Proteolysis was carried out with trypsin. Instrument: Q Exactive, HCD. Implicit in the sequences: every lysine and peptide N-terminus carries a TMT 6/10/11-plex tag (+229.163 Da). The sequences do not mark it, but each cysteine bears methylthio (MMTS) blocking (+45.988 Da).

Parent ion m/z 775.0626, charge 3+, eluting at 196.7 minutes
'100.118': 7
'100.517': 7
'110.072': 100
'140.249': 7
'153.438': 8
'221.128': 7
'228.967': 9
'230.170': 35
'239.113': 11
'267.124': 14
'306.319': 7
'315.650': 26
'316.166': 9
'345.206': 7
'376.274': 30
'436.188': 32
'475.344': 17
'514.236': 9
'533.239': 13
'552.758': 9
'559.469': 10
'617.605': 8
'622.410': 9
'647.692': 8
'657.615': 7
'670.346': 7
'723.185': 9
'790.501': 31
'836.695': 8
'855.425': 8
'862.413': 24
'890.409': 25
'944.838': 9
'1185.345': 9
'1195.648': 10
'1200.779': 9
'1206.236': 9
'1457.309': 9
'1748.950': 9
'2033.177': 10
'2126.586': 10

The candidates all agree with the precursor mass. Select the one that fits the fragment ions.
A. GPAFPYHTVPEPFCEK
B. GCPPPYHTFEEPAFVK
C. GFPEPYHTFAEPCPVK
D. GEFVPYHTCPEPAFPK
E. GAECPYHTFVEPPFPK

Best fit: B
The b and y ion matches total 2 for A, 9 for B, 2 for C, 1 for D and 1 for E.

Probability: 99%
Labelled peaks: immonium H 110.072, whole tag 230.170, b2 436.188, y5 790.501, y1 376.274, b6 890.409, a6 862.413, y2 475.344, b3 533.239, int. HT 239.113, y8 1195.648, int. PAF 316.166, y3 622.410, b7^2 514.236